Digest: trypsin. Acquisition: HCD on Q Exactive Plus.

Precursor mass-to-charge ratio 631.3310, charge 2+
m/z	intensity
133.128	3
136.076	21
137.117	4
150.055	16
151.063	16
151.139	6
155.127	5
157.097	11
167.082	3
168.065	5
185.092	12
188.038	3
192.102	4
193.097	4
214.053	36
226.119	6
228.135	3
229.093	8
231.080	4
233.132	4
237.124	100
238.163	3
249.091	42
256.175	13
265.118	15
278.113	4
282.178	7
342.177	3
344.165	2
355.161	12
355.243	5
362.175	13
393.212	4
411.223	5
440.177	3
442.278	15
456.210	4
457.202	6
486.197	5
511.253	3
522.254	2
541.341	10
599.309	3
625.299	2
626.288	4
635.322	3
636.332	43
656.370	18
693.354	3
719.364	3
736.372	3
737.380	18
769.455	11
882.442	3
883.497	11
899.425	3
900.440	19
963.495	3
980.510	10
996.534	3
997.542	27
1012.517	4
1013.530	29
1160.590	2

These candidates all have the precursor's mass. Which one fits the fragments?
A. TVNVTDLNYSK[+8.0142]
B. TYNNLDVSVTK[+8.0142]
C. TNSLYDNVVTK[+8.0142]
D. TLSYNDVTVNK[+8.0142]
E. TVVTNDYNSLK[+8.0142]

Option B.

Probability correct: 99%
Marked peaks:
* 155.127 = y1
* 256.175 = y2
* 355.243 = y3
* 442.278 = y4
* 541.341 = y5
* 656.370 = y6
* 769.455 = y7
* 883.497 = y8
* 997.542 = y9
* 265.118 = b2
* 137.117 = y1-H2O
* 238.163 = y2-H2O
* 980.510 = y9-NH3
* 237.124 = a2
* 342.177 = NNL internal
* 457.202 = NNLD internal
* 136.076 = Imm-Y